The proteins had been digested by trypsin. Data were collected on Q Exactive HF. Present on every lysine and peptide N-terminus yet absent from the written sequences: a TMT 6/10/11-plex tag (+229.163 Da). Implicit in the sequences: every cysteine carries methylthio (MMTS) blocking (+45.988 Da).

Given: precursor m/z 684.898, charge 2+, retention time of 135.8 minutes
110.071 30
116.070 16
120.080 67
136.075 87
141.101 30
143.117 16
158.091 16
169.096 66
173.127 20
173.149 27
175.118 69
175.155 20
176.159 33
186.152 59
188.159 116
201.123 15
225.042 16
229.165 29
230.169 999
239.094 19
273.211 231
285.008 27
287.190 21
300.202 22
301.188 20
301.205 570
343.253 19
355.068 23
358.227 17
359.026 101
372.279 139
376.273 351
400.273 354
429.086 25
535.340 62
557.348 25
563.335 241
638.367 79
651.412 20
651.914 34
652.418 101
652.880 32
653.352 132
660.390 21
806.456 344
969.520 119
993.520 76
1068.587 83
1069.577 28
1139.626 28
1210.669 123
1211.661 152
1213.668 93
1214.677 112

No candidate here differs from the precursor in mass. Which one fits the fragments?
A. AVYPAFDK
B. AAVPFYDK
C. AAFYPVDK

Candidate A, AVYPAFDK.

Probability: 99%
Explained peaks: 230.17 = tag ion | 301.21 = b1 | 400.27 = b2 | 376.27 = y1 | 806.46 = y5 | 563.34 = b3 | 273.21 = a1 | 372.28 = a2 | 969.52 = y6 | 136.08 = imm(Y) | 1068.59 = y7 | 638.37 = y3 | 993.52 = b7 | 120.08 = imm(F) | 169.10 = int(PA) | 535.34 = a3 | 141.10 = int(PA-28) | 660.39 = b4